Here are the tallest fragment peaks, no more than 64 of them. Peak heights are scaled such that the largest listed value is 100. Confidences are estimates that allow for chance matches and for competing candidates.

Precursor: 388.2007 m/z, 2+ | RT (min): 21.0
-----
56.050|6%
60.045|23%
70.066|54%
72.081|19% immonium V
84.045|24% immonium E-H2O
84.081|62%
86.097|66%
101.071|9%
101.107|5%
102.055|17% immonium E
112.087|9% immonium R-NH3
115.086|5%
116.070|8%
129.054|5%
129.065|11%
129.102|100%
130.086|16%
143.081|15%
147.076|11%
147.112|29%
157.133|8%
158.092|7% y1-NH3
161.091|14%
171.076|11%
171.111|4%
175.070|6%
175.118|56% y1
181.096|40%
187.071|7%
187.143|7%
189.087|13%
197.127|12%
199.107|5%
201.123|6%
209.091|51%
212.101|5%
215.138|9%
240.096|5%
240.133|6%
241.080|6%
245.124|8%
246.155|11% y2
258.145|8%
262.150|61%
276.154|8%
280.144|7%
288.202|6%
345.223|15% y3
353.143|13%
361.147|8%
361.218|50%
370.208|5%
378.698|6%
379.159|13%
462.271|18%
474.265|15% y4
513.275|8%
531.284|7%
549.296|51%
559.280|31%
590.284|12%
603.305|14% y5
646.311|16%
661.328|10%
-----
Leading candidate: TAEEVAR
How sure: very likely
Not ruled out: EPSTVSR [long shot]
The evidence is split between these peptides.
Explained intensity: 16% | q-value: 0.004 | Protein match: Nestin (NES, A0A1D5Q2E6) | Residues: 207-213 | Measured neutral mass: 774.387 Da | Residues the ladder does not order: T1-A2

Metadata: Species listed for the study: Macaca mulatta and Rattus norvegicus. The sample: material: dorsolateral prefrontal cortex; time: 15.5 years of age; age group: young; extract: heat-stable fraction, total lysate (unenriched). The protease here was trypsin. Recorded on Q Exactive.